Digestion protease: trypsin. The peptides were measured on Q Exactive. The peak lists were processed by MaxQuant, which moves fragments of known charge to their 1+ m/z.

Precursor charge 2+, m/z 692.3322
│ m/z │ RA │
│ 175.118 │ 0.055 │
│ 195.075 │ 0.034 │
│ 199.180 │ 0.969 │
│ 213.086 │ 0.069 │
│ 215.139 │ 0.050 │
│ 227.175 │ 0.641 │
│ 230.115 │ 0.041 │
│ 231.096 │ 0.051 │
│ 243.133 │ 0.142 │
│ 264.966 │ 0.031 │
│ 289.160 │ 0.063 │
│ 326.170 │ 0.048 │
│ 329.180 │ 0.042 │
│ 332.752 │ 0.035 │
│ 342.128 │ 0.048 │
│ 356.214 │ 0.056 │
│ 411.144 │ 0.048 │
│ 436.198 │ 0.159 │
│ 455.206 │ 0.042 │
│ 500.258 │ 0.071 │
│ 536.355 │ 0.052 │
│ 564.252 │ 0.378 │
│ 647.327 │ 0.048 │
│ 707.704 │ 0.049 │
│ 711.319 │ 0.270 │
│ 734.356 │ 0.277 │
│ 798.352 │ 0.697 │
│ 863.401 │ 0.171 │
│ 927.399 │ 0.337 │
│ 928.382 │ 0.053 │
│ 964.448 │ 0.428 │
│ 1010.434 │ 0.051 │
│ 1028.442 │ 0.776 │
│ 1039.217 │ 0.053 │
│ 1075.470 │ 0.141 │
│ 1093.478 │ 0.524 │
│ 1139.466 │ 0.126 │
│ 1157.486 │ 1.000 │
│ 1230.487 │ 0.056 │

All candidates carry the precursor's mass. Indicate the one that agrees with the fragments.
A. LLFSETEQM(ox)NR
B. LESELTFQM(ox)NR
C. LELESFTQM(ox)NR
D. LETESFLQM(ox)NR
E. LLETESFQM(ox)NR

Answer: E
Matched b and y ions: 7 for A, 6 for B, 7 for C, 5 for D and 11 for E.

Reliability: 0.99
Assigned peaks: {"y1": 175.118, "y2": 289.160, "y3": 436.198, "y4": 564.252, "y5": 711.319, "y6": 798.352, "y7": 927.399, "y8": 1028.442, "y9": 1157.486, "b2": 227.175, "b3": 356.214, "y4-CH4SO": 500.258, "y5-CH4SO": 647.327, "y6-CH4SO": 734.356, "y7-CH4SO": 863.401, "y8-CH4SO": 964.448, "y8-H2O": 1010.434, "y9-H2O": 1139.466, "a2": 199.180, "ET-H2O internal": 213.086, "LE-CO internal": 215.139, "ET internal": 231.096, "LE internal": 243.133}